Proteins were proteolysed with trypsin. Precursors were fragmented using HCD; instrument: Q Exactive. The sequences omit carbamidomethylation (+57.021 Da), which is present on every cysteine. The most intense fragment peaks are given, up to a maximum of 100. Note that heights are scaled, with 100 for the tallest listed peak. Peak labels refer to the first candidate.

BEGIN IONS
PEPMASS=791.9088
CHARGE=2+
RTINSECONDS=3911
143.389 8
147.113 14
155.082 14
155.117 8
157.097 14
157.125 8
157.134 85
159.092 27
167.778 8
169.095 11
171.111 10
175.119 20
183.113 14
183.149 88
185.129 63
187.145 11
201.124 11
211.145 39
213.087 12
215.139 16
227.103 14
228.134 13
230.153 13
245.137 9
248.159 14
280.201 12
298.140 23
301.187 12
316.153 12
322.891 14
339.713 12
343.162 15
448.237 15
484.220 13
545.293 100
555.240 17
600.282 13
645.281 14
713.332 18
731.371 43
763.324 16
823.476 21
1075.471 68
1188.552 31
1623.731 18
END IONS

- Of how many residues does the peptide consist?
  The peptide has 15 residues.

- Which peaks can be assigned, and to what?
  y1 = 147.113 | y2 = 248.159 | y4 = 448.237 | y5 = 545.293 | y6 = 731.371 | y10 = 1075.471 | y11 = 1188.552 | b2 = 185.129 | y2-H2O = 230.153 | y3-H2O = 301.187 | b3-H2O = 280.201 | a2 = 157.134 | int. LG = 171.111 | int. LP-CO = 183.149 | int. LP = 211.145 | int. PE = 227.103 | int. LGG = 228.134 | int. PEA = 298.140 | int. LGGD = 343.162 | int. WPEA = 484.220 | int. PLGGDD = 555.240 | immonium W = 159.092

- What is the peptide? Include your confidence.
  AILPLGGDDWPEATK
Confidence: very high

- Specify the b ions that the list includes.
  b2.

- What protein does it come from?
  E3 ubiquitin-protein ligase itt1 (MMYC01_200468, A0A175WH98), residues 89 to 103.